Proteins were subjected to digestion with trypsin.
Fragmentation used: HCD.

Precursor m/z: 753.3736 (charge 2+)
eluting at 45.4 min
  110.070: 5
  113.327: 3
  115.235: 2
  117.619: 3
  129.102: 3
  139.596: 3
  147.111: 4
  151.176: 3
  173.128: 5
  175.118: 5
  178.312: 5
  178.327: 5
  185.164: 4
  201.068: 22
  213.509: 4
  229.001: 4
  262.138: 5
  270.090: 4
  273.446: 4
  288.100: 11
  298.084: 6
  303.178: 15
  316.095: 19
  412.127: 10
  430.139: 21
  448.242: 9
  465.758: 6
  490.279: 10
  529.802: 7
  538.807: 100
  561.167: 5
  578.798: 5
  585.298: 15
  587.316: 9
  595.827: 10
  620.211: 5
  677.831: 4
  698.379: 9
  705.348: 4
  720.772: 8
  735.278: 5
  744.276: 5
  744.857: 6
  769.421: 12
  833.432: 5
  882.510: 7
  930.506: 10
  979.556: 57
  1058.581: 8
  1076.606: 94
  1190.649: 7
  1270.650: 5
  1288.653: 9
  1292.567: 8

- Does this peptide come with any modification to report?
  Yes, the peptide bears N-ethylmaleimide on C1.

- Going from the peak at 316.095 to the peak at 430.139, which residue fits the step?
  Gap of 114.044 observed, consistent with residue mass 114.043 for asparagine (N).

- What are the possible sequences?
  C(nem)SNPPLAIHSVDK
Chance of being right: 0.99
Alternative assignments: none close

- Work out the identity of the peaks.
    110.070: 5 immonium H
  113.327: 3 unassigned
  115.235: 2 unassigned
  117.619: 3 unassigned
  129.102: 3 y1-H2O
  139.596: 3 unassigned
  147.111: 4 y1
  151.176: 3 unassigned
  173.128: 5 unassigned
  175.118: 5 unassigned
  178.312: 5 unassigned
  178.327: 5 unassigned
  185.164: 4 unassigned
  201.068: 22 a1
  213.509: 4 unassigned
  229.001: 4 unassigned
  262.138: 5 y2
  270.090: 4 unassigned
  273.446: 4 unassigned
  288.100: 11 a2
  298.084: 6 b2-H2O
  303.178: 15 unassigned
  316.095: 19 b2
  412.127: 10 b3-H2O
  430.139: 21 b3
  448.242: 9 y4
  465.758: 6 unassigned
  490.279: 10 y9^2+
  529.802: 7 y10-H2O^2+
  538.807: 100 y10^2+
  561.167: 5 unassigned
  578.798: 5 unassigned
  585.298: 15 y5
  587.316: 9 y11-NH3^2+
  595.827: 10 y11^2+
  620.211: 5 unassigned
  677.831: 4 unassigned
  698.379: 9 y6
  705.348: 4 unassigned
  720.772: 8 unassigned
  735.278: 5 unassigned
  744.276: 5 unassigned
  744.857: 6 precursor-NH3^2+
  769.421: 12 y7
  833.432: 5 unassigned
  882.510: 7 y8
  930.506: 10 unassigned
  979.556: 57 y9
  1058.581: 8 y10-H2O
  1076.606: 94 y10
  1190.649: 7 y11
  1270.650: 5 unassigned
  1288.653: 9 unassigned
  1292.567: 8 unassigned

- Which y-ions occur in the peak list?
  y1, y2, y4, y5, y6, y7, y8, y9, y10 and y11.